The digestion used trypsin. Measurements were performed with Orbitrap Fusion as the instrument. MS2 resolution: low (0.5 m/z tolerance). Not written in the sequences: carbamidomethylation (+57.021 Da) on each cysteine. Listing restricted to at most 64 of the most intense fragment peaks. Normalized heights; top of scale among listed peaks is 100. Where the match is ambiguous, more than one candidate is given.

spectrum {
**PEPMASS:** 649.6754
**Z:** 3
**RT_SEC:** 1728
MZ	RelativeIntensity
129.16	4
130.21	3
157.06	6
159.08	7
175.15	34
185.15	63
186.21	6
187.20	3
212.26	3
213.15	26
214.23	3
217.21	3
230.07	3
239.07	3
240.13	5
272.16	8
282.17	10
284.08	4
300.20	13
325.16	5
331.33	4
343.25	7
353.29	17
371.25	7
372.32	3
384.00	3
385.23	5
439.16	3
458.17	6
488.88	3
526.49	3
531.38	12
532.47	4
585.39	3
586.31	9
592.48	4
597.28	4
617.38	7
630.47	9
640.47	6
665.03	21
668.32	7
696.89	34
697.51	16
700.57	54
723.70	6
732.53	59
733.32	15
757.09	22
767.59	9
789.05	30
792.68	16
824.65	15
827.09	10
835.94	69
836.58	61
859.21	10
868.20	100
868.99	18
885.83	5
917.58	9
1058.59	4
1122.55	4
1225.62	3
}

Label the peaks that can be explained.
y1 +R	175.15
y4 +PAD	458.17
y5 +K	586.31
y9	1122.55
y11^2 +GR	668.32
y12^2 +G	696.89
y13^2 +A	732.53
y14^2 +I	789.05
y15^2 +A	824.65
y16^2 +S	868.20
y17^2 +V	917.58
b2 +LV	213.15
b3 +S	300.20
b4 +A	371.25
y1-H2O	157.06
y16-H2O^2	859.21
b3-H2O	282.17
b4-H2O	353.29
a2	185.15

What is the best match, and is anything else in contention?
LVSAIAGGRPM(+15.99)YEKPADR, probability 99%

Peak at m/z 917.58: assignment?
Peak at m/z 917.58, assigned y17^2: the last 17 residues (VSAIAGGRPMYEKPADR), charge 2+.

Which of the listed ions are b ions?
b2, b3 and b4.

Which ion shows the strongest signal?
It is y16^2 at m/z 868.20: the last 16 residues (SAIAGGRPMYEKPADR), charge 2+.